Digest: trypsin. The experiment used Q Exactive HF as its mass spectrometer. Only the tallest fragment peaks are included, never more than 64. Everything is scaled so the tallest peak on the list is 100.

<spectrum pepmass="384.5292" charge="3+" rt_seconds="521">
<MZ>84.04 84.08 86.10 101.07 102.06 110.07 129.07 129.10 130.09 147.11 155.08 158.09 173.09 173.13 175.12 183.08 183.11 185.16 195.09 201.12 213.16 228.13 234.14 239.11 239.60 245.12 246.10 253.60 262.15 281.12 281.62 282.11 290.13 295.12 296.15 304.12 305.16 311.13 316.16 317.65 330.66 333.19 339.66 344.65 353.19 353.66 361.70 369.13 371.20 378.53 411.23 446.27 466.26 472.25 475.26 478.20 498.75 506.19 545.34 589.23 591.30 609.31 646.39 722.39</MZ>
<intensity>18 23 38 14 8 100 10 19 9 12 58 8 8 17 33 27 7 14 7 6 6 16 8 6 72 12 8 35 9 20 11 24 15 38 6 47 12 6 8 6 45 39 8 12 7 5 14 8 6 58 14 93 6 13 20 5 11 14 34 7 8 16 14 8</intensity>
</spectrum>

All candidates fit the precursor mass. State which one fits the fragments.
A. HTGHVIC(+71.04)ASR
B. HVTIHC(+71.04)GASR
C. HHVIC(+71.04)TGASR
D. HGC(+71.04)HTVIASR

Best fit: D

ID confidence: almost certain, 99%
Interpreted peaks:
  86.10 immonium L/I
  110.07 immonium H
  158.09 y1-17
  173.13 int. TV-28
  175.12 y1
  183.11 int. TV-18
  185.16 int. VI-28
  195.09 b2
  201.12 int. TV
  213.16 int. VI
  239.11 int. HT
  245.12 y2-17
  253.60 b4^2
  262.15 y2
  295.12 b5-18^2
  304.12 b5^2
  316.16 y3-17
  333.19 y3
  344.65 b6-18^2
  353.66 b6^2
  369.13 b3
  378.53 prec-18^3
  446.27 y4
  478.20 a4
  498.75 y9-18^2
  506.19 b4
  545.34 y5
  589.23 b5-18
  646.39 y6
Probably mixed in: EAGAVIHTHSK (3+), giving y1 147.11, y2 234.14, y3 371.20, y4 472.25, y5 609.31, y6 722.39